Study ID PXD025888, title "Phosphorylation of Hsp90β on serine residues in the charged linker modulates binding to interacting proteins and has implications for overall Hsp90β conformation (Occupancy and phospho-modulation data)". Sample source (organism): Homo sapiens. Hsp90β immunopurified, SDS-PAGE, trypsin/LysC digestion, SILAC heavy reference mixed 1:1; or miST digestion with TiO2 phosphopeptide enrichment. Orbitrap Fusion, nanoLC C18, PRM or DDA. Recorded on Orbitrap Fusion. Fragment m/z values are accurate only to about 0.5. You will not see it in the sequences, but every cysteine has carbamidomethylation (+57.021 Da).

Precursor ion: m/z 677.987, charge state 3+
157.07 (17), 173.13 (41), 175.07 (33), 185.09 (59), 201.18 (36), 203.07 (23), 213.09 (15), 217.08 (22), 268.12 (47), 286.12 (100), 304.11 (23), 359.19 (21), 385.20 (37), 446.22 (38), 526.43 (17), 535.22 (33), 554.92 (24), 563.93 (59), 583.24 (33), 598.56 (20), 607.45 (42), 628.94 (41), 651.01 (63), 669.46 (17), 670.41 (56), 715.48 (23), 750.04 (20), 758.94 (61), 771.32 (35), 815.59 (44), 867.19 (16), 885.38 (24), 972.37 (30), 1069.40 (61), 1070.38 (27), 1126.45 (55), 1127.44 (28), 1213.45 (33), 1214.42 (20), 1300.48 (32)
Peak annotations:
* 185.09 = y1
* 359.19 = y3
* 446.22 = y4
* 583.24 = y5
* 670.41 = y6
* 771.32 = y7
* 885.38 = y8
* 972.37 = y9
* 1069.40 = y10
* 535.22 = y10++
* 1126.45 = y11
* 563.93 = y11++
* 1213.45 = y12
* 607.45 = y12++
* 1300.48 = y13
* 651.01 = y13++
* 715.48 = y14++
* 758.94 = y15++
* 815.59 = y16++
* 203.07 = b2
* 304.11 = b3
* 526.43 = y10-H2O++
* 554.92 = y11-H2O++
* 750.04 = y15-H2O++
* 286.12 = b3-H2O
* 385.20 = b4-H2O
* 175.07 = a2
* 598.56 = y12-H2O++ or y12-NH3++
* 1070.38 = y10 M+1
* 1127.44 = y11 M+1
* 1214.42 = y12 M+1
Best match: TTTVLSESSGPSNTSHSSSR[Label:13C(6)15N(4)] - 99%
Calculated mass: 2030.9380 Da
Share of listed intensity explained: 82%
Cleavages seen: 17 of 19
Organism: Homo sapiens
Measured neutral mass: 2030.939 Da
Order taken from the database: none